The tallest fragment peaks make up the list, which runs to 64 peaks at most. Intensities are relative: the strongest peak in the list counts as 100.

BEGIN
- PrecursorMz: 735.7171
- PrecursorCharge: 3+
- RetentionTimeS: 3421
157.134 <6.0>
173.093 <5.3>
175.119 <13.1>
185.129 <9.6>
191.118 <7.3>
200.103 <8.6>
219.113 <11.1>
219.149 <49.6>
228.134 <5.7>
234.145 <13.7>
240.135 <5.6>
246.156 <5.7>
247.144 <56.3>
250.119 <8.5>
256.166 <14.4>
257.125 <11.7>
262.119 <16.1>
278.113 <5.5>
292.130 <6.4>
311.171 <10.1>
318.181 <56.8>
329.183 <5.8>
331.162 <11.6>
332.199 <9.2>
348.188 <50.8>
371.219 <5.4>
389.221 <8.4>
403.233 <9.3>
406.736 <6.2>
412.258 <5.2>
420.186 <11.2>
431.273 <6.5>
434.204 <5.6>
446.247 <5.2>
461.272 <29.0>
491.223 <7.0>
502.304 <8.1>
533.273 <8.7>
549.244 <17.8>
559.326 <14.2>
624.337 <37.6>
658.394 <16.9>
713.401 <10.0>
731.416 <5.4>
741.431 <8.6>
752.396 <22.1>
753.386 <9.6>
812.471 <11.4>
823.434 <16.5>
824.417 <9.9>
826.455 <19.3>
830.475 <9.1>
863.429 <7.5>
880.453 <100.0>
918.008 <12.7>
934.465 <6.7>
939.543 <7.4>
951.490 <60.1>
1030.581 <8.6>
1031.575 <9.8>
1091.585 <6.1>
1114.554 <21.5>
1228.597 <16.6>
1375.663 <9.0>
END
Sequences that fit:
#1 VFALAGVTAFNYAGAQYINSK - 0.99
Precursor error: +1.3 ppm | Explained intensity: 78% | Taxon: Frankia alni | Order taken from the database: V1-F2, L4-A5, T8-A9, S20-K21
Interpreted peaks: 234.15 (y2), 348.19 (y3), 461.27 (y4), 624.34 (y5), 752.40 (y6), 823.43 (y7), 880.45 (y8), 951.49 (y9), 1114.55 (y10), 1228.60 (y11), 1375.66 (y12), 247.14 (b2), 318.18 (b3), 502.30 (b5), 559.33 (b6), 658.39 (b7), 830.48 (b9), 1091.59 (b11), 331.16 (y3-NH3), 863.43 (y8-NH3), 934.47 (y9-NH3), 741.43 (b8-H2O), 812.47 (b9-H2O), 219.15 (a2), 157.13 (internal-AL-CO), 173.09 (internal-TA), 185.13 (internal-AL), 200.10 (internal-AQ), 228.13 (internal-IN), 250.12 (internal-NY-CO), 256.17 (internal-ALA), 257.13 (internal-GAQ), 262.12 (internal-FN), 278.11 (internal-NY), 292.13 (internal-QY), 329.18 (internal-AGVT), 332.20 (internal-FAL), 403.23 (internal-FALA), 420.19 (internal-GAQY)
Probable co-eluting peptide: AFGTGVLPAWLPSR, charge 2, m/z 736.41; its peaks: 175.12 (y1), 219.11 (b2), 434.20 (b5), 533.27 (b6), 826.46 (y7), 939.54 (y8)

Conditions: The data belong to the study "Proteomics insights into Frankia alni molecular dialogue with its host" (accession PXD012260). The material is from Frankia alni ACN14a. Recorded for this sample: strain: ACN14a. The proteins had been digested by trypsin. Spectra were acquired on Q Exactive.